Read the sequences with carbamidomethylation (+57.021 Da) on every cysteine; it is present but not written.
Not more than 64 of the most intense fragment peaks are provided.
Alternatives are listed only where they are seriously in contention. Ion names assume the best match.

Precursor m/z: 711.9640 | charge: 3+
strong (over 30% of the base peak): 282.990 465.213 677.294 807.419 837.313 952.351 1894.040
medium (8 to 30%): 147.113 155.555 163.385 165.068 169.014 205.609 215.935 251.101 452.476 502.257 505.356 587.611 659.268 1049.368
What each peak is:
147.113,y1
465.213,y4
677.294,y6
952.351,y8
Possible peptides:
#1 M[+15.9949]QEYHIHNLDCPDCASK (90%)
Precursor mass error: -0.6 ppm | Share of listed intensity explained: 37% | Backbone bonds with an ion: 4 of 16 | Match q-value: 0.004 | From protein: Cadmium, zinc and cobalt-transporting ATPase (cadA, Q59465) | Location: 1-17 | Organism: Helicobacter pylori | Measured neutral mass: 2132.870 Da

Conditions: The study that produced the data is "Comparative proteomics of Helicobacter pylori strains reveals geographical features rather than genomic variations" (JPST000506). The study profiles the whole proteomes of 7 Helicobacter pylori strains by LC-MS/MS. It searches the data against a non-redundant tryptic peptide database built from 52 sequenced H. pylori genomes, so that strains without a sequenced genome can also be analysed. Strains are clustered by proteome profile and compared with genome-based clustering, and phosphorylation sites are identified. Sample details: organism: Helicobacter pylori. Protease used: trypsin.